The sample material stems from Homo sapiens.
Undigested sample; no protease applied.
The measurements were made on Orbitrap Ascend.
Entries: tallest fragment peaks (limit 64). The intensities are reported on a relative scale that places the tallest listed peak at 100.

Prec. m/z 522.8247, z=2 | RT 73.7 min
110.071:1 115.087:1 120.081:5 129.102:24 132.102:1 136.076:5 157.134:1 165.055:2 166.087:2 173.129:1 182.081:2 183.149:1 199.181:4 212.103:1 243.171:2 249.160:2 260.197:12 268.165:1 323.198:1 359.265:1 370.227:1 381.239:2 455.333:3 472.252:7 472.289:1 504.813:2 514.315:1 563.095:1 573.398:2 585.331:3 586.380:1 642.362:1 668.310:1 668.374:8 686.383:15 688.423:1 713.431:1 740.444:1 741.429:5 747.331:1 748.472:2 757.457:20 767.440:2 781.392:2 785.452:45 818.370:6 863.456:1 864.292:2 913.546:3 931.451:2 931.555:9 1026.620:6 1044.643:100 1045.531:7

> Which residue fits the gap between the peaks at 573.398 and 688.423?
The difference is 115.025, which corresponds to aspartate (D), residue mass 115.027.

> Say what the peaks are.
132.102 (y1), 243.171 (y2-NH3), 260.197 (y2), 359.265 (y3), 472.252 (b4), 514.315 (precursor-NH3++), 573.398 (y5), 585.331 (b5), 668.374 (b6-H2O), 686.383 (b6), 688.423 (y6), 757.457 (a7), 767.440 (b7-H2O), 785.452 (b7), 913.546 (b8), 1044.643 (precursor)

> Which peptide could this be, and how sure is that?
RSIDLTVKL
How sure: 0.99

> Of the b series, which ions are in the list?
b4, b5, b6, b7 and b8.

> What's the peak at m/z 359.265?
At m/z 359.265 the ion is y3, which denotes the last 3 residues (VKL), charge 1+.

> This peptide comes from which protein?
Dual E2 ubiquitin-conjugating enzyme/E3 ubiquitin-protein ligase BIRC6 (BIRC6, Q9NR09), residues 4000 to 4008.

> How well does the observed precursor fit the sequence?
Expected m/z 522.8242; deviation +0.9 ppm.